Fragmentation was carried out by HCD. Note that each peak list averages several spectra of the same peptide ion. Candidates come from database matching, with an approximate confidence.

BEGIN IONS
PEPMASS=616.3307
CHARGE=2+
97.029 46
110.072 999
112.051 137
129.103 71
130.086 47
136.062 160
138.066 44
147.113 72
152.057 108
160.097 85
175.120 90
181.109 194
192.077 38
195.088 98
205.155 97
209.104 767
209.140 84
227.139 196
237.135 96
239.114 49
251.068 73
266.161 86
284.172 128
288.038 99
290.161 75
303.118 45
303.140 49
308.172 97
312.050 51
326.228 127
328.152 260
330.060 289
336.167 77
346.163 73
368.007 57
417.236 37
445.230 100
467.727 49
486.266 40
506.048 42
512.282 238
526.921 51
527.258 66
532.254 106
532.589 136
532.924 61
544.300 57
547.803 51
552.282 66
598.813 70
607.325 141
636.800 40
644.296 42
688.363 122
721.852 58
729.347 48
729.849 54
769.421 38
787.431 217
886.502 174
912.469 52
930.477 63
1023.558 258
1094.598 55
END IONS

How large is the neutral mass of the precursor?
The value is 1230.647 Da, the product of (m/z − 1.00728) and 2.

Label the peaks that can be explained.
147.11 y1 | 284.17 y2 | 486.27 y4 | 688.36 y6 | 787.43 y7 | 886.50 y8 | 1023.56 y9 | 512.28 y9++ | 1094.60 y10 | 547.80 y10++ | 209.10 b2 | 346.16 b3 | 445.23 b4 | 544.30 b5 | 129.10 y1-H2O | 130.09 y1-NH3 | 266.16 y2-H2O | 769.42 y7-H2O | 328.15 b3-H2O | 930.48 b9-H2O | 181.11 a2 | 417.24 a4 | 607.33 p-H2O++ | 209.14 internal-HV-CO | 237.14 internal-HV | 239.11 internal-TH | 308.17 internal-AHV | 110.07 imm. H

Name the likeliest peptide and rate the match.
- HAHVVTTTTHK (99%)

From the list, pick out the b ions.
b2, b3, b4 and b5.

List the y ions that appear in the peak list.
y1, y2, y4, y6, y7, y8, y9 and y10.